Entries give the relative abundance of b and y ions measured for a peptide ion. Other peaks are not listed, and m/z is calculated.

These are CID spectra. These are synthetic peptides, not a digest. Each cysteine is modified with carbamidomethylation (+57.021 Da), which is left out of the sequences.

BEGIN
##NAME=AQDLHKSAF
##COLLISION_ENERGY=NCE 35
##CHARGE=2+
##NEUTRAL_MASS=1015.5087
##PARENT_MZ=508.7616
166.086	0.15 "y1"
200.103	0.21 "b2"
237.123	0.06 "y2"
283.140	0.01 "b5++"
295.158	0.01 "y5++"
315.130	0.31 "b3"
324.155	0.02 "y3"
347.188	0.02 "b6++"
351.700	0.02 "y6++"
390.704	0.13 "b7++"
409.214	0.34 "y7++"
426.222	1.00 "b8++"
428.214	0.06 "b4"
452.250	0.37 "y4"
473.243	0.14 "y8++"
565.273	0.22 "b5"
589.309	0.39 "y5"
693.368	0.20 "b6"
702.393	0.18 "y6"
780.400	0.09 "b7"
817.420	0.54 "y7"
851.437	0.10 "b8"
945.479	0.01 "y8"
END

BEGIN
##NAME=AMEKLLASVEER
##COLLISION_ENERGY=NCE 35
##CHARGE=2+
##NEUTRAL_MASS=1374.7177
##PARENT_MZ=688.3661
203.085	0.03 "b2"
304.162	0.17 "y2"
332.127	0.08 "b3"
379.217	0.01 "b7++"
402.217	0.01 "y7++"
433.204	0.08 "y3"
460.222	0.13 "b4"
472.268	0.02 "b9++"
522.806	0.24 "y9++"
532.273	0.11 "y4"
573.307	0.39 "b5"
587.327	0.20 "y10++"
601.310	0.03 "b11++"
619.305	0.47 "y5"
690.342	0.02 "y6"
757.428	0.29 "b7"
803.426	1.00 "y7"
844.460	0.06 "b8"
916.510	0.74 "y8"
943.528	0.05 "b9"
1044.605	0.11 "y9"
1072.571	0.11 "b10"
1173.647	0.07 "y10"
1201.613	0.04 "b11"
END

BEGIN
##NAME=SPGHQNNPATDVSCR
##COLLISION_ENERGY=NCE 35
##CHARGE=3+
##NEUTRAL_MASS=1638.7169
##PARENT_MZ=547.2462
168.078	0.01 "y2++"
175.119	0.01 "y1"
185.092	0.01 "b2"
190.090	0.01 "b4++"
242.114	0.01 "b3"
254.119	0.01 "b5++"
261.129	0.01 "y4++"
311.141	0.01 "b6++"
335.150	0.06 "y2"
368.162	0.09 "b7++"
369.166	0.10 "y6++"
379.172	0.02 "b4"
416.688	0.14 "b8++"
422.182	0.47 "y3"
452.207	0.88 "b9++"
453.211	0.33 "y8++"
502.731	0.34 "b10++"
507.231	0.02 "b5"
510.232	0.04 "y9++"
521.250	0.19 "y4"
560.244	0.18 "b11++"
567.254	0.01 "y10++"
609.779	0.42 "b12++"
621.274	0.03 "b6"
631.283	0.02 "y11++"
636.277	0.41 "y5"
653.295	0.08 "b13++"
728.323	0.01 "y13++"
733.310	0.02 "b14++"
735.317	0.33 "b7"
737.325	1.00 "y6"
776.850	0.01 "y14++"
808.362	0.04 "y7"
832.370	0.01 "b8"
903.407	0.06 "b9"
905.415	0.04 "y8"
1004.454	0.01 "b10"
1119.481	0.01 "b11"
END

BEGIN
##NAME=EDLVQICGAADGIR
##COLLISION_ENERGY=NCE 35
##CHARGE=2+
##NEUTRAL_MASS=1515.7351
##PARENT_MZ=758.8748
245.077	0.06 "b2"
288.203	0.21 "y2"
330.177	0.06 "y7++"
345.224	0.16 "y3"
358.161	0.19 "b3"
410.193	0.04 "y8++"
457.229	0.24 "b4"
460.251	0.17 "y4"
530.764	0.10 "y10++"
531.289	0.38 "y5"
580.298	0.07 "y11++"
585.288	0.13 "b5"
602.326	0.15 "y6"
636.840	0.08 "y12++"
659.347	0.45 "y7"
694.354	0.14 "y13++"
698.372	0.35 "b6"
819.378	1.00 "y8"
858.403	0.19 "b7"
915.424	0.06 "b8"
932.462	0.61 "y9"
986.461	0.14 "b9"
1057.498	0.10 "b10"
1060.520	0.71 "y10"
1159.589	0.13 "y11"
1172.525	0.08 "b11"
1229.547	0.22 "b12"
1272.673	0.02 "y12"
1342.631	0.46 "b13"
END

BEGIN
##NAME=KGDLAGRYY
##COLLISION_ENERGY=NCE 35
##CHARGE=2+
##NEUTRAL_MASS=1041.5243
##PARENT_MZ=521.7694
182.081	0.40 "y1"
186.124	0.03 "b2"
243.140	0.01 "b5++"
301.151	0.20 "b3"
315.156	0.01 "y5++"
345.145	0.07 "y2"
349.701	0.08 "b7++"
414.235	0.10 "b4"
429.211	0.07 "y7++"
431.233	0.20 "b8++"
485.272	0.10 "b5"
501.246	0.20 "y3"
542.293	0.01 "b6"
558.267	0.39 "y4"
629.304	0.74 "y5"
698.394	0.08 "b7"
742.388	0.49 "y6"
857.415	0.26 "y7"
861.458	0.14 "b8"
914.437	1.00 "y8"
END

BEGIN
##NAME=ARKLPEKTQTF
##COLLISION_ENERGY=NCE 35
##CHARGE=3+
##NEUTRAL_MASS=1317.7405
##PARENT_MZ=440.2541
166.086	0.36 "y1"
178.624	0.01 "b3++"
228.146	0.03 "b2"
235.166	0.09 "b4++"
267.134	0.17 "y2"
283.692	0.06 "b5++"
312.671	0.01 "y5++"
348.214	0.23 "b6++"
356.240	0.10 "b3"
377.193	0.01 "y6++"
395.193	0.02 "y3"
412.261	0.09 "b7++"
425.719	0.54 "y7++"
462.785	0.05 "b8++"
469.325	0.28 "b4"
482.261	0.05 "y8++"
496.240	0.03 "y4"
526.814	0.34 "b9++"
546.308	0.04 "y9++"
566.377	0.01 "b5"
577.338	1.00 "b10++"
624.335	0.06 "y5"
624.359	0.06 "y10++"
695.420	0.04 "b6"
753.378	0.03 "y6"
823.515	0.02 "b7"
850.430	0.04 "y7"
924.562	0.02 "b8"
963.515	0.01 "y8"
END

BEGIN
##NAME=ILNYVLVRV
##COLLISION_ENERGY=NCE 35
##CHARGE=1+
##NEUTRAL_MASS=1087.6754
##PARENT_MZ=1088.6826
341.218	0.10 "b3"
373.256	0.03 "y3"
486.340	0.07 "y4"
504.282	0.18 "b4"
585.408	0.11 "y5"
603.350	0.39 "b5"
716.434	0.20 "b6"
748.472	0.13 "y6"
815.503	0.17 "b7"
862.515	0.07 "y7"
971.604	1.00 "b8"
975.599	0.04 "y8"
END

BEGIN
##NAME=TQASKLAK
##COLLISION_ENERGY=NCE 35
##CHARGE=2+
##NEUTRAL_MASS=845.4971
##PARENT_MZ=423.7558
147.113	0.05 "y1"
218.150	0.03 "y2"
230.114	0.37 "b2"
230.168	0.37 "y4++"
301.151	0.10 "b3"
309.203	0.02 "y6++"
315.184	0.01 "b6++"
331.234	0.04 "y3"
350.703	0.01 "b7++"
373.232	0.13 "y7++"
388.183	0.05 "b4"
459.329	0.02 "y4"
516.278	0.02 "b5"
546.361	0.18 "y5"
617.398	1.00 "y6"
629.362	0.04 "b6"
700.399	0.11 "b7"
745.457	0.01 "y7"
END